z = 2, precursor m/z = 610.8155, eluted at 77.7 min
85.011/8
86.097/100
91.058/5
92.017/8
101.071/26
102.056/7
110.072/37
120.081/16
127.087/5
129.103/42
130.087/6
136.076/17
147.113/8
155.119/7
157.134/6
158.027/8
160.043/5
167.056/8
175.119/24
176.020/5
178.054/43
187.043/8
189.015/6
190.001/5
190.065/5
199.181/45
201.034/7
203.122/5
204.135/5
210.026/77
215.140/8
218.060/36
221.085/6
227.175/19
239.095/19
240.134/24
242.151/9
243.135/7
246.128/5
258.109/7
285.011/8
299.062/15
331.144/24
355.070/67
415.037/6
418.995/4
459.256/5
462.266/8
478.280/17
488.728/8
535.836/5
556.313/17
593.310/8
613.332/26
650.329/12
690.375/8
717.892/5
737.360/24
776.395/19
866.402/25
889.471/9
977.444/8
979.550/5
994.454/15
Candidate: LLQESGN[+0.9840]GFVR (95%)
Modified residues: deamidation on N7
Molecular formula: C53H85N15O18
Monoisotopic mass: 1219.6197 Da
Cleavages seen: 7 of 10
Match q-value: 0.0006
Taxon: Homo sapiens
Neutral mass: 1219.616 Da
Peaks accounted for:
86.097,Imm-L/I
101.071,Imm-Q
102.056,Imm-E
120.081,Imm-F
175.119,y1
199.181,a2
227.175,b2
478.280,y4
488.728,y9-H2O^2
593.310,y5
650.329,y6
737.360,y7
866.402,y8
977.444,y9-NH3
994.454,y9
Likely also present: GC[+57.0215]LLYGPPGTGK (2+), giving y1 147.113, y2 204.135, b2 218.060, b3 331.144, y5 459.256, y6 556.313, y7 613.332, y8 776.395

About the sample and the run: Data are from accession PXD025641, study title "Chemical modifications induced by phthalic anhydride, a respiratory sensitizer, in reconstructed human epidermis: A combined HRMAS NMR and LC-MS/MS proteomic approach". Origin (species): Homo sapiens. The enzyme used for digestion was trypsin. For these measurements the instrument was Q Exactive HF.